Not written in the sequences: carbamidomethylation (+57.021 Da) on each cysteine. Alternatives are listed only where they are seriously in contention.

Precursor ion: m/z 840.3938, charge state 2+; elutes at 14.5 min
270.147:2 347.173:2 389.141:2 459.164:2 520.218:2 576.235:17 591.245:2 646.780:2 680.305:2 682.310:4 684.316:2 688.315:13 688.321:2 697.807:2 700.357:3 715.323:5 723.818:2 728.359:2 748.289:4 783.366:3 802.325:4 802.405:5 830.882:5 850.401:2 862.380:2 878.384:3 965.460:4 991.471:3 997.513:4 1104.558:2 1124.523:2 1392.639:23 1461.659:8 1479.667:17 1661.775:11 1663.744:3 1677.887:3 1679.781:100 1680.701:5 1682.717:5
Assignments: 1679.78 -> parent; 1392.64 -> y13; 1479.67 -> y14; 576.24 -> y6; 688.32 -> y13-NH3²⁺; 1461.66 -> y14-H2O; 715.32 -> b7; 802.41 -> y8; 965.46 -> y9; 991.47 -> b9; 878.38 -> b8; 270.15 -> b3-H2O; 1104.56 -> b10; 347.17 -> y3
Candidates:
#1 ISSPDSQYIIGGDGDR, fairly confident
Chemical formula: C70H110N20O28 | Theoretical neutral mass: 1678.7798 Da | Precursor error: -4.0 ppm | Matched intensity: 72% | Backbone bonds with an ion: 7 of 15 | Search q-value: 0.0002 | From protein: KH domain-containing protein (CXT95_09190, A0A2N8HZ16) | Location: 37-52 | Organism: Akkermansia muciniphila | Neutral mass: 1678.773 Da | Peptide ends: one end was not made by the enzyme

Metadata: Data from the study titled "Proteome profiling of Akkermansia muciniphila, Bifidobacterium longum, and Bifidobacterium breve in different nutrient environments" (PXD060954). Organism of origin: Akkermansia muciniphila ATCC BAA-835. Sample conditions: strain: ATCC BAA-835; treatment: monoculture; medium: BHI base medium; material: cell pellet; time: 24 h. Cleavage enzyme: trypsin. Spectra from timsTOF Pro.